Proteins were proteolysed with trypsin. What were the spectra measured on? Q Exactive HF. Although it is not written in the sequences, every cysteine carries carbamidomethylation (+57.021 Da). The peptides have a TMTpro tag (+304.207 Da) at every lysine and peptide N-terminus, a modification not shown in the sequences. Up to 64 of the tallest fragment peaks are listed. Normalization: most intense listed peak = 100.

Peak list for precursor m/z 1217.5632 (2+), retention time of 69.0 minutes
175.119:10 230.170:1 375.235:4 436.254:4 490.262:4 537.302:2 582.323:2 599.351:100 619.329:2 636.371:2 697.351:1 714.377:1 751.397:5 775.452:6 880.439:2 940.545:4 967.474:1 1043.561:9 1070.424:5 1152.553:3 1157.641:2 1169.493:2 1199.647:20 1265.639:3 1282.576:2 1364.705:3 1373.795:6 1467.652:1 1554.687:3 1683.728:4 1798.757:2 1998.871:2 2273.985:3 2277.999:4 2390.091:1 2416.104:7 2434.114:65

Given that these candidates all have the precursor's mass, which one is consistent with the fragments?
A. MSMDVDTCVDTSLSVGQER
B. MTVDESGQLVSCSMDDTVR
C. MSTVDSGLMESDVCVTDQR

B, sequence MTVDESGQLVSCSMDDTVR.

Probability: 0.99
Assignments: 2434.114 [p] | 175.119 [y1] | 751.397 [b4] | 1070.424 [y9] | 1683.728 [y15] | 490.262 [y4] | 375.235 [y3] | 436.254 [b1] | 1265.639 [b9] | 1364.705 [b10] | 1554.687 [y14] | 1152.553 [b8] | 880.439 [b5] | 1798.757 [y16] | 537.302 [b2] | 1169.493 [y10] | 1998.871 [y18] | 636.371 [b3] | 1282.576 [y11] | 1467.652 [y13] | 967.474 [b6]